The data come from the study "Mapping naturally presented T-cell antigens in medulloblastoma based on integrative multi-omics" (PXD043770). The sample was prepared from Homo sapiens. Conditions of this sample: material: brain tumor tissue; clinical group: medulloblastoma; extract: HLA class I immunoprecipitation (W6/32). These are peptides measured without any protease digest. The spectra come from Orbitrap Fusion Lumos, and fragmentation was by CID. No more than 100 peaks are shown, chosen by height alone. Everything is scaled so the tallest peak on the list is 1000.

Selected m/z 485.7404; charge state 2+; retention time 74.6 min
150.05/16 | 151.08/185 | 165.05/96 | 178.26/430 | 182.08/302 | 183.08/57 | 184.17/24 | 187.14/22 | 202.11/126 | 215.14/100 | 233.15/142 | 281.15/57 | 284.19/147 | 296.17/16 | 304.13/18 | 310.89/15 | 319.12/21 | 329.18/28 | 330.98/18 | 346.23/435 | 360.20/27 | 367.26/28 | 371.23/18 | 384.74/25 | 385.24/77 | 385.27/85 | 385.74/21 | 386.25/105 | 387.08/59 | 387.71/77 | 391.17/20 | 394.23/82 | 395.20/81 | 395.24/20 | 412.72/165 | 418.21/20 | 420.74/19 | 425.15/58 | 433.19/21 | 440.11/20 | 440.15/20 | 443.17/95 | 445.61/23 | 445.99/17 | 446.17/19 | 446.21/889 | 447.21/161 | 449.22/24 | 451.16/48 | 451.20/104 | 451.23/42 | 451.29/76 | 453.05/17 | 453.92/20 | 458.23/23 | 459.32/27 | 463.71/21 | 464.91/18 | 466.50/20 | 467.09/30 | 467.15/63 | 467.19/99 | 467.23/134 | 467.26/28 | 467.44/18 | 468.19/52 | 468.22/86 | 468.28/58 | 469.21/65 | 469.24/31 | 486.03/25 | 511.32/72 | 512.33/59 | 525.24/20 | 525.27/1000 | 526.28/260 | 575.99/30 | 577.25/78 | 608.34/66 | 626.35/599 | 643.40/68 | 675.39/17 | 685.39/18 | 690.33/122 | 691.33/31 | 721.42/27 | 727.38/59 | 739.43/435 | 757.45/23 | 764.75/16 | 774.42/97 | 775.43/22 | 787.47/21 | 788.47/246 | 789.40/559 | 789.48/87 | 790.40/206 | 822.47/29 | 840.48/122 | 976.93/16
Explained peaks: y(1) +Y (182.08), y(2) +V (281.15), y(3) +L (394.23), y(4) +M (525.27), b(5) (446.21), b(6) +M (577.25), b(7) +L (690.33), b(8) +V (789.40), a(5) (418.21), y(1)+i (183.08), y(3)+i (395.24), b(5)+i (447.21), y(4)+i (526.28), b(7)+i (691.33), b(8)+i (790.40)
Proposed peptide: GAM[+15.9949]GIMLVY
Match confidence: almost certain, 98%
Close rivals: none found
Modified residues: oxidation on M3 | Formula: C43H71N9O12S2 | Monoisotopic mass: 969.4664 Da | Mass error: -0.1 ppm | Intensity explained: 38% | Bonds covered: 4 of 8 | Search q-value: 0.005 | Observed mass: 969.466 Da
Further peaks fit a co-eluting peptide: TINPSIITL, 2+, precursor 486.29. Ions: b(2) (215.14), y(2) (233.15), b(3) (329.18), y(3) (346.23), y(4) (459.32), b(6) (626.35), y(6) (643.40), b(7) (739.43), b(8) (840.48)